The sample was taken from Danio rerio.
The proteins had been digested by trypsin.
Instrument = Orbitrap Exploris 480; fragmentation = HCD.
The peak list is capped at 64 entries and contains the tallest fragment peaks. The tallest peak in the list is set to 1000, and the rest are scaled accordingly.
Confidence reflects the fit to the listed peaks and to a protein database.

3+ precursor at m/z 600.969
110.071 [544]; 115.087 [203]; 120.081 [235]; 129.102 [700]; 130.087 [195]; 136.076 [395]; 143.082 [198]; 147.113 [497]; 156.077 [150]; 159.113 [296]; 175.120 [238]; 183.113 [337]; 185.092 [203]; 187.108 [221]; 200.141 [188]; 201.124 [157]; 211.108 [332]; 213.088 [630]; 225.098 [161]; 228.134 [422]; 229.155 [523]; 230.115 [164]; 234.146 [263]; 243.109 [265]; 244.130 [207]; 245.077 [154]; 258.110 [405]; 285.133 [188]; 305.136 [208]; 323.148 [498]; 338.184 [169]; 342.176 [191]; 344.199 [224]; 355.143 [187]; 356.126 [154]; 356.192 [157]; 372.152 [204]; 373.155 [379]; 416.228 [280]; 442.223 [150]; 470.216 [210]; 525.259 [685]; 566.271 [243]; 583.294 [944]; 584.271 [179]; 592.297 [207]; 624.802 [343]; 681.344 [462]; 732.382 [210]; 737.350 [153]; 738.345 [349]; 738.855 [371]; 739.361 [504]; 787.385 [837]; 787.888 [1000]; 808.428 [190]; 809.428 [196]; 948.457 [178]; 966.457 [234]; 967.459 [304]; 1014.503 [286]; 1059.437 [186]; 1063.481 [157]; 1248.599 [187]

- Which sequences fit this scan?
  LNPDIGKDTDRENWK
ID confidence: secure

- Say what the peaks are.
  129.102 is y(1)-H2O; 130.087 is y(1)-NH3; 147.113 is y(1); 200.141 is a(2); 211.108 is b(2)-NH3; 228.134 is b(2); 525.259 is y(13)³⁺; 624.802 is y(10)²⁺; 681.344 is y(11)²⁺; 732.382 is y(5); 738.855 is y(12)²⁺; 739.361 is y(12)²⁺ isotope; 787.385 is y(13)²⁺; 787.888 is y(13)²⁺ isotope; 948.457 is y(7); 1063.481 is y(8); 1248.599 is y(10)